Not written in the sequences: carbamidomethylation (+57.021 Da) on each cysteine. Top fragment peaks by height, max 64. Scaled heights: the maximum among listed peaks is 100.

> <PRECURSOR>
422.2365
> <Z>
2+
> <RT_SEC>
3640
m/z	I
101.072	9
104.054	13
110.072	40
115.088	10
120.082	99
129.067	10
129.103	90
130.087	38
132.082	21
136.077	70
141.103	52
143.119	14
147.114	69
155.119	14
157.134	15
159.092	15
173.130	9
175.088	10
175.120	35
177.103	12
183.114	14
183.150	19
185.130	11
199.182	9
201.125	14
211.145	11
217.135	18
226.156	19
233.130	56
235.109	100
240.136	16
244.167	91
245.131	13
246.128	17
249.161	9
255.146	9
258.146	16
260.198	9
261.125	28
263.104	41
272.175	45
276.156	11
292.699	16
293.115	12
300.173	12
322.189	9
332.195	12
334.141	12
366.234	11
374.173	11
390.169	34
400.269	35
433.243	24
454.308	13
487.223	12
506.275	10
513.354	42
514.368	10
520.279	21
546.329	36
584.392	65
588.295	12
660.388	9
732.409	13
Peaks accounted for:
* 147.114 = y1 +K
* 244.167 = y2 +P
* 454.308 = y4 +PL
* 261.125 = b2 +PY
* 390.169 = b3 +E
* 487.223 = b4 +P
* 129.103 = y1-H2O
* 130.087 = y1-NH3
* 226.156 = y2-H2O
* 233.130 = a2
* 136.077 = imm(Y)
Peptide candidates:
#1 PYEPLPK | 70%
#2 PYEPIPK | 20%
Measured neutral mass: 842.458 Da

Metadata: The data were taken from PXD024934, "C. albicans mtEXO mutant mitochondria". Taxonomy: Candida albicans. The digesting enzyme was trypsin. The mass spectrometer used was LTQ Orbitrap Elite, with HCD as the fragmentation method.